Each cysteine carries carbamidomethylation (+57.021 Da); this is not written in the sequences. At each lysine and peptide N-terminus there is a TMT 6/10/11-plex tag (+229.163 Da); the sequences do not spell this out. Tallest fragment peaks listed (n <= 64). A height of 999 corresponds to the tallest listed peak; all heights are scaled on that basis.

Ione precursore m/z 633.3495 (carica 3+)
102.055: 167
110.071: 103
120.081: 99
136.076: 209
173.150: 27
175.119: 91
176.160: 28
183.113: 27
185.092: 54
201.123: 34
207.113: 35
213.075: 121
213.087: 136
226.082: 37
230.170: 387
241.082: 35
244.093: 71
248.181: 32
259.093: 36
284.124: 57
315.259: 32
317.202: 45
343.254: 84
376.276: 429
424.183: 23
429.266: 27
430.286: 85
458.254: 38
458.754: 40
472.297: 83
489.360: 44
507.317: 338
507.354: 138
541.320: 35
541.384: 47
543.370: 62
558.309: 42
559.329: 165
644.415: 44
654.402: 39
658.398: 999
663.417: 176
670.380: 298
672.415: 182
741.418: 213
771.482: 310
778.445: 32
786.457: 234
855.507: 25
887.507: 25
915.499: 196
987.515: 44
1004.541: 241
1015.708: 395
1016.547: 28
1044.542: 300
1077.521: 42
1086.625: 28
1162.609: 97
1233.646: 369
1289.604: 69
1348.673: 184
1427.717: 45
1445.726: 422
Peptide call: IESLNEELAYMK
Reliability: 0.99
Mods: only the fixed ones; Molecular formula: C79[13C]8H142N16[15N]2O26S; Calculated monoisotopic mass: 1897.0272 Da; Share of listed intensity explained: 41%; Backbone bonds with an ion: 11 of 11; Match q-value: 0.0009; Specificity: one end was not made by the enzyme
Peak labels: 102.055: E immonium, 136.076: Y immonium, 230.170: whole tag, 315.259: a1+, 343.254: b1+, 376.276: y1+, 472.297: b2+, 507.317: y2+, 541.320: b3-H2O+, 559.329: b3+, 644.415: a4+, 654.402: b4-H2O+, 670.380: y3+, 672.415: b4+, 741.418: y4+, 786.457: b5+, 887.507: a6+, 915.499: b6+, 1016.547: a7+, 1044.542: b7+

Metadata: Sample origin: Homo sapiens. Conditions of this sample: material: esophageal biopsy; multiplexed: Barrett's esophagus, paired adjacent normal and non-Barrett's control biopsies. Protease: trypsin. Acquired on Q Exactive HF-X. Fragments with a clear isotope pattern were recalculated as singly charged ions.